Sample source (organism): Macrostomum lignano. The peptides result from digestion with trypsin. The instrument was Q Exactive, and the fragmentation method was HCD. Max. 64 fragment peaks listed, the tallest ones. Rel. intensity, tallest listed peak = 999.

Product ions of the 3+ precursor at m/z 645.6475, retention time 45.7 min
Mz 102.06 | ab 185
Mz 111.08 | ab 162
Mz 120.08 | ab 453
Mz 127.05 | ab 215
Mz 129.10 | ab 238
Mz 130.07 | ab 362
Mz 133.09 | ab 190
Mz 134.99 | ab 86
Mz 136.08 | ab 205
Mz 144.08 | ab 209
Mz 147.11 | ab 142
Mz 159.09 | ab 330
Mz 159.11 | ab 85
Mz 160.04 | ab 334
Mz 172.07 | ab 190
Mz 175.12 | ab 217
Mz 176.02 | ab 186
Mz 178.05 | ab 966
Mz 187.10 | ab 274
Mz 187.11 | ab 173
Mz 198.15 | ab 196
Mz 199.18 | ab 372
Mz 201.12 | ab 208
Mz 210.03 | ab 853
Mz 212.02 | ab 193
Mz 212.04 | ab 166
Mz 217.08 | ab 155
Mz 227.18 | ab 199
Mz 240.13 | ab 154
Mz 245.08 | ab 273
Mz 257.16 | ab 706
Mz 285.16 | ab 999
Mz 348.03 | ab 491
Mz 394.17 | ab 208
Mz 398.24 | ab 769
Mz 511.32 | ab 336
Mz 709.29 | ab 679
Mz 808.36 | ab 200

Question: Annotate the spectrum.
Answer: 147.11 [y1 +K]; 394.17 [y3 +C[+57.0215]S]; 709.29 [y6 +SNN]; 808.36 [y7 +V]; 172.07 [b1 +[+57.0215]-N]; 285.16 [b2 +I]; 398.24 [b3 +L]; 511.32 [b4 +I]; 129.10 [y1-H2O]; 144.08 [a1]; 257.16 [a2]; 102.06 [E immonium]; 159.09 [W immonium]

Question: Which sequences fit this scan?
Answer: [+57.0215]-NILIWSVDEVSNNC[+57.0215]SK
Certainty: high
Alternative assignments: n/a

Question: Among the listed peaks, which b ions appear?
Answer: b1, b2, b3 and b4.

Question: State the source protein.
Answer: VWFA domain-containing protein (A0A1I8G8D6), residues 500 to 515; the same sequence is also encoded elsewhere (other genes: 1).

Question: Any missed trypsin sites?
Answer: Missed sites: 0.

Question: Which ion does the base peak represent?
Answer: Ion b2 is the peak at m/z 285.16: the first 2 residues (NI), charge 1+.